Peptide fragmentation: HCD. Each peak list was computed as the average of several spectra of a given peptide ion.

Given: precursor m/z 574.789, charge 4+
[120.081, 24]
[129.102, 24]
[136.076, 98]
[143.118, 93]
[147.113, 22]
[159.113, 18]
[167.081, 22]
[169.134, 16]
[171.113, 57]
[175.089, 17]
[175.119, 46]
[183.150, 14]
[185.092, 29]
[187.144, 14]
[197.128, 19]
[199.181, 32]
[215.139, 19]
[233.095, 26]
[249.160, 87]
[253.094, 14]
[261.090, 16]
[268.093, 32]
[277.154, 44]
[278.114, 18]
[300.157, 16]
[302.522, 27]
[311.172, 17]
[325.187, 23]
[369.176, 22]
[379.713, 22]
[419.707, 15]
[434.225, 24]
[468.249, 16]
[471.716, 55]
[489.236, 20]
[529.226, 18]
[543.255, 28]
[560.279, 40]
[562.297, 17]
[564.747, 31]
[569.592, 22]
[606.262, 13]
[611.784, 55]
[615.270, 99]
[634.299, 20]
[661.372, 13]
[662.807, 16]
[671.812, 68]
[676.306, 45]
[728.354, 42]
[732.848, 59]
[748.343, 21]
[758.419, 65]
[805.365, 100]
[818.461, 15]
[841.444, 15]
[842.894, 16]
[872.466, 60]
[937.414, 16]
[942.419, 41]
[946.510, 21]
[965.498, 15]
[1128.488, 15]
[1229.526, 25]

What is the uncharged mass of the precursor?
2295.127 Da, obtained as 4 × (m/z − 1.00728).

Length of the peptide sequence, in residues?
The peptide has 22 residues.

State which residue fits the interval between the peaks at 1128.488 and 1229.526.
Subtraction gives 101.038, which matches the residue mass of threonine (T) (101.048).

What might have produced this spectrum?
- AVESVGGQLLITADHGNAEQMR - 0.99

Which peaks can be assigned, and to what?
- a2, 143.12
- b2, 171.11
- y1, 175.12
- internal-IT-CO, 187.14
- internal-IT-H2O, 197.13
- internal-IT, 215.14
- internal-DH, 253.09
- b3, 300.16
- b4-H2O, 369.18
- b5-H2O, 468.25
- y8++, 471.72
- y9++, 529.23
- y10++, 564.75
- y11-H2O++, 606.26
- y11++, 615.27
- y5, 634.30
- y12-H2O++, 662.81
- y12++, 671.81
- b8, 728.35
- y6, 748.34
- y7, 805.37
- b9, 841.44
- y8, 942.42
- y10, 1128.49
- y11, 1229.53

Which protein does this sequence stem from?
2,3-bisphosphoglycerate-independent phosphoglycerate mutase (gpmI, P37689), residues 431 to 452.

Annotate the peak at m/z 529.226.
The ion at m/z 529.226 is y9++, corresponding to the last 9 residues (DHGNAEQMR), charge 2+.